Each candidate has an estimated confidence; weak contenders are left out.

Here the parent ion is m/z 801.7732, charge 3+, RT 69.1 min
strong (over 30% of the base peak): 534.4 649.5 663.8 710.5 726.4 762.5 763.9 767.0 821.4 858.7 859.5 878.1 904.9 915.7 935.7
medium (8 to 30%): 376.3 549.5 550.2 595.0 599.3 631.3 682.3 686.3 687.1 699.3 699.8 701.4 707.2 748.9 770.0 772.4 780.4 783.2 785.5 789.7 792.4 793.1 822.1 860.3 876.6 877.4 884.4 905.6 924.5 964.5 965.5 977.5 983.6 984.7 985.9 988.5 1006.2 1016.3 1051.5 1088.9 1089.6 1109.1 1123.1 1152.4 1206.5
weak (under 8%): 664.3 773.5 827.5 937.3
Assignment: (tmt)-RENGLWIVEAEDIDTGK(tmt)
ID confidence: 99%
Chemical formula: C100[13C]8H173N25[15N]2O34 | Calculated mass: 2402.2847 Da | Mass error: +5.4 ppm | Intensity explained: 40% | Bond coverage: 9 of 16 | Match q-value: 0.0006 | Observed mass: 2402.298 Da | Residues the ladder does not order: R1-G4, L5-V8, T15-G16
Fragment matches:
376.3	y1 +K(tmt)
534.4	y3 +TG
649.5	y4 +D
762.5	y5 +I
877.4	y6 +D
1206.5	y9 +EAE
859.5	y13²⁺
686.3	b4
599.3	b8²⁺
663.8	b9²⁺ +E
699.8	b10²⁺ +A
763.9	b11²⁺ +E
821.4	b12²⁺ +D
878.1	b13²⁺ +I
935.7	b14²⁺ +D
631.3	y4-H2O
988.5	y7-H2O

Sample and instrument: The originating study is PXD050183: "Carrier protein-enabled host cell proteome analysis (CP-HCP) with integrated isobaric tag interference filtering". The sample material stems from Escherichia coli. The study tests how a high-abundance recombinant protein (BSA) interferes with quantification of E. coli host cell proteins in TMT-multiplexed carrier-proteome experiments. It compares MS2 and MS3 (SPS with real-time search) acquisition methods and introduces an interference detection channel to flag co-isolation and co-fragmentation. Recorded for this sample: strain: DH5-alpha; material: cell lysate digest; medium: LB broth. Peptides were generated by digestion with trypsin. Mass spectrometer: Orbitrap Fusion. Fragmentation method: CID. Fragment m/z values are accurate only to about 0.5.